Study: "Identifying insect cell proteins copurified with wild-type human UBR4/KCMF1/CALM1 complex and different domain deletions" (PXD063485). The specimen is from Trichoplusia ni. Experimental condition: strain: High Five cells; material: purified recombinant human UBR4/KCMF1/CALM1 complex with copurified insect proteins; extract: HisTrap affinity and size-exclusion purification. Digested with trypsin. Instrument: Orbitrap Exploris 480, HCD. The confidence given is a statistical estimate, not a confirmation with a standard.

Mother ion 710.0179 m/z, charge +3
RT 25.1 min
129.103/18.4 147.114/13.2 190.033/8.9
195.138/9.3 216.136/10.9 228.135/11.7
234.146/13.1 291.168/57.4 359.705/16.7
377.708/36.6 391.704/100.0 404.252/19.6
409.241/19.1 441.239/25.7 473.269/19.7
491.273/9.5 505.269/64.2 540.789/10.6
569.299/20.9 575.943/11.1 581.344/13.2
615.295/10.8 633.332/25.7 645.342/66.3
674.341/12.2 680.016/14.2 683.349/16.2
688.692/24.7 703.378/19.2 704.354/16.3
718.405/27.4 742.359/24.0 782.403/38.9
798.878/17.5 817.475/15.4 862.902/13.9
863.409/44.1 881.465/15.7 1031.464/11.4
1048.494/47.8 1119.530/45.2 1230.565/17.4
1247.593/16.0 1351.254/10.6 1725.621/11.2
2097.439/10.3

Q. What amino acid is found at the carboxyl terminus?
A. K (lysine).

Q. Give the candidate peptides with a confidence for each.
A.
  M(+15.99)REIVHVQAGQC(+57.02)GNQIGSK [0.99]

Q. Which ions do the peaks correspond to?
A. 147.114 is y1 | 234.146 is y2 | 291.168 is y3 | 404.252 is y4 | 703.378 is y7 | 863.409 is y8 | 1048.494 is y10 | 1119.530 is y11 | 1247.593 is y12 | 742.359 is y14 2+ | 645.342 is b5 | 782.403 is b6 | 391.704 is b6 2+ | 881.465 is b7 | 441.239 is b7 2+ | 505.269 is b8 2+ | 540.789 is b9 2+ | 569.299 is b10 2+ | 633.332 is b11 2+ | 798.878 is b14 2+ | 862.902 is b15 2+ | 129.103 is y1-H2O | 216.136 is y2-H2O | 1031.464 is y10-NH3 | 1230.565 is y12-NH3 | 615.295 is y12-H2O 2+ | 581.344 is b5-CH4SO | 718.405 is b6-CH4SO | 817.475 is b7-CH4SO | 688.692 is precursor-CH4SO 3+ | 704.354 is precursor-NH3 3+ | 228.135 is internal VQ

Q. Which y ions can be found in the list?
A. y1, y2, y3, y4, y7, y8, y10, y11, y12 and y14.

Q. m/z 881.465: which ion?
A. m/z 881.465 is assigned as b7, that is, the first 7 residues (MREIVHV), charge 1+.